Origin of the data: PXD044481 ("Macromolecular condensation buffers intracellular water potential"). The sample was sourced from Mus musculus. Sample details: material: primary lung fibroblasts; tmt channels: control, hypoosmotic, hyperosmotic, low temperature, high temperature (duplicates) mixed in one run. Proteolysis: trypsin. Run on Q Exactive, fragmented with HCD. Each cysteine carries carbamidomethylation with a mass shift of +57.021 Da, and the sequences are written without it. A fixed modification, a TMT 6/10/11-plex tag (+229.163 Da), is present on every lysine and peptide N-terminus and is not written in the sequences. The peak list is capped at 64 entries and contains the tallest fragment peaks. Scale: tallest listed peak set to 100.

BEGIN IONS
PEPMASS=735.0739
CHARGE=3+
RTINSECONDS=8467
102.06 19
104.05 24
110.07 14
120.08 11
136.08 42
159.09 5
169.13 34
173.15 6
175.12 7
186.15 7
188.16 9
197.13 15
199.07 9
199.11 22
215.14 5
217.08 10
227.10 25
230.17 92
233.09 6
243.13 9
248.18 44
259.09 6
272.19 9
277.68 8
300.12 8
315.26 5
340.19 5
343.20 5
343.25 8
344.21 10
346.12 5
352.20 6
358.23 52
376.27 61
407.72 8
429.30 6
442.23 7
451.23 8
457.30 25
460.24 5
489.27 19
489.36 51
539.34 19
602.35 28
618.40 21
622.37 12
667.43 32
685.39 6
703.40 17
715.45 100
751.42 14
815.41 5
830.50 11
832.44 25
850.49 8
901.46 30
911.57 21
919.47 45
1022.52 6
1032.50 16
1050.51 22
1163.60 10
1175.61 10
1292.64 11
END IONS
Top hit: QMLTESMLEPVPELK - confident, 99%
Formula: C92[13C]8H169N19[15N]2O29S2; Theoretical neutral mass: 2202.2046 Da; Precursor error: -2.1 ppm; Explained intensity: 68%; Bond coverage: 13 of 14; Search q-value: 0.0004; Neutral mass: 2202.200 Da
Fragment assignments:
376.27,y1
489.36,y2
618.40,y3
715.45,y4
911.57,y6
358.23,b1
489.27,b2
602.35,b3
703.40,b4
832.44,b5
919.47,b6
1050.51,b7
1163.60,b8
1292.64,b9
685.39,b4-H2O
815.41,b5-NH3
901.46,b6-H2O
1032.50,b7-H2O
1022.52,a7
169.13,int(PV-CO)
197.13,int(PV)
199.07,int(ES-H2O)
199.11,int(EP-CO)
215.14,int(LT)
217.08,int(ES)
227.10,int(EP)
243.13,int(LE)
340.19,int(LEP)
102.06,Imm-E
104.05,Imm-M
230.17,cleaved tag